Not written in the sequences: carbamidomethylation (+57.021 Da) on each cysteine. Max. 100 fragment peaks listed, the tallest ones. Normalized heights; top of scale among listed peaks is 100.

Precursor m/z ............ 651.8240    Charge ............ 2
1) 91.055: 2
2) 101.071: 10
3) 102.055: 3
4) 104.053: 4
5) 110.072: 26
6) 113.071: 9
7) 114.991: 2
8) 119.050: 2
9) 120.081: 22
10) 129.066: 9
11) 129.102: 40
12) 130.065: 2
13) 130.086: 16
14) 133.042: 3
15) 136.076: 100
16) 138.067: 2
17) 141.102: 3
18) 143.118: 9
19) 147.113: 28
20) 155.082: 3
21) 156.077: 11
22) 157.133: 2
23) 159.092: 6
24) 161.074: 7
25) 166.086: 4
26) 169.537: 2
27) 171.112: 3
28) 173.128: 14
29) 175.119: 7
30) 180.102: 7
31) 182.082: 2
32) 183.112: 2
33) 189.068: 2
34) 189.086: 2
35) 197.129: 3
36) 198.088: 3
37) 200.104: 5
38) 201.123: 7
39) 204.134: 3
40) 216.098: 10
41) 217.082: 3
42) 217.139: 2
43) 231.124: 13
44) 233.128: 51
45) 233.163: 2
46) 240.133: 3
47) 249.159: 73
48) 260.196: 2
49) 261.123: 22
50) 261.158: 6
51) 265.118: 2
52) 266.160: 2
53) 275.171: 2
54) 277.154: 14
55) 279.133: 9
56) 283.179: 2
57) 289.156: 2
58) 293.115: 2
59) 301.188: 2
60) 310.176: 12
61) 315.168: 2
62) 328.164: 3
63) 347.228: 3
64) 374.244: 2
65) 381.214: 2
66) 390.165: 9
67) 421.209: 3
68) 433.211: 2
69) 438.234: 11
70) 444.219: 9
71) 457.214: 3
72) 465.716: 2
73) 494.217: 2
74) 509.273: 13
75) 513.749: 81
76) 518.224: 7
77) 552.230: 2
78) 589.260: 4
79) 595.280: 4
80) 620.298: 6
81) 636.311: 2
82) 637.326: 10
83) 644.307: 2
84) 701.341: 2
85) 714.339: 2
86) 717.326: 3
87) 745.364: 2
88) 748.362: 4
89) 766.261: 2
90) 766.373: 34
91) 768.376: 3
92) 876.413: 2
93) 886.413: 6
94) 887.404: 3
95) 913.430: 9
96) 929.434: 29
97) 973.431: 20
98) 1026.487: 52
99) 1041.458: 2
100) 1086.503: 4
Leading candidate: LYPYEQAQYK
Certainty: high, 99%
Formula: C62H87N13O18 | Calculated monoisotopic mass: 1301.6292 Da | Error: +3.3 ppm | Intensity explained: 66% | Cleavages seen: 9 of 9 | Measured neutral mass: 1301.633 Da | Stretches of unproven order: none
Matched peaks: 147.113 (y1) | 310.176 (y2) | 438.234 (y3) | 509.273 (y4) | 637.326 (y5) | 766.373 (y6) | 929.434 (y7) | 1026.487 (y8) | 513.749 (y8^2) | 595.280 (y9^2) | 277.154 (b2) | 129.102 (y1-H2O) | 130.086 (y1-NH3) | 421.209 (y3-NH3) | 620.298 (y5-NH3) | 748.362 (y6-H2O) | 249.159 (a2) | 200.104 (int(QA)) | 233.128 (int(YP-CO)) | 261.123 (int(YP)) | 265.118 (int(YE-CO)) | 293.115 (int(YE)) | 328.164 (int(QAQ)) | 390.165 (int(PYE)) | 518.224 (int(PYEQ)) | 589.260 (int(PYEQA)) | 101.071 (immonium Q) | 102.055 (immonium E) | 136.076 (immonium Y)

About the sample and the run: Source species: Homo sapiens. Recorded for this sample: material: peripheral blood mononuclear cell nuclear extract; treatment: none (nuclear proteome); extract: nuclear extract, FASP digest; method: label-free, SAX fractionation; fraction: SAX pH 8. The experiment used HCD for fragmentation.